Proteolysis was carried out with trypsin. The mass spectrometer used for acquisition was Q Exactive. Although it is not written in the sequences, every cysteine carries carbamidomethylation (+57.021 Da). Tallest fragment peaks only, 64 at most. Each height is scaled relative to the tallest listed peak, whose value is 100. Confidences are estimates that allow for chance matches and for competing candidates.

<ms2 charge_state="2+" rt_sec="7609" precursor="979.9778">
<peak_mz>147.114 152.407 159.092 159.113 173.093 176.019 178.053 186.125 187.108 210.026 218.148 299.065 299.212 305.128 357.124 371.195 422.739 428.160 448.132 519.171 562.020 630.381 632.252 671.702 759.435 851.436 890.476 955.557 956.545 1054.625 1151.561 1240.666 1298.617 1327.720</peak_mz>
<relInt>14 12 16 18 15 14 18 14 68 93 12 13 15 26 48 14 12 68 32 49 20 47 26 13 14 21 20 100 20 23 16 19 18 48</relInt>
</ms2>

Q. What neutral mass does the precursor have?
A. Result 1957.941 Da; calc: (m/z − 1.00728) × 2.

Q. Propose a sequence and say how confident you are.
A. [Acetyl]-MNCAISGEVPVEPVVSTK (confidence 0.99)

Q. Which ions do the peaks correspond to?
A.
| m/z | ion |
|---|---|
| 147.114 | y1 |
| 448.132 | b3 |
| 519.171 | b4 |
| 630.381 | y6 |
| 632.252 | b5 |
| 759.435 | y7 |
| 955.557 | y9 |
| 1054.625 | y10 |
| 1240.666 | y12 |
| 1327.720 | y13 |

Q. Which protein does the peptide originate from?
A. Pre-mRNA-processing factor 19 homolog 2 (PRP19B, O22785), residues 1 to 18; the same sequence is also encoded elsewhere (other genes: 2).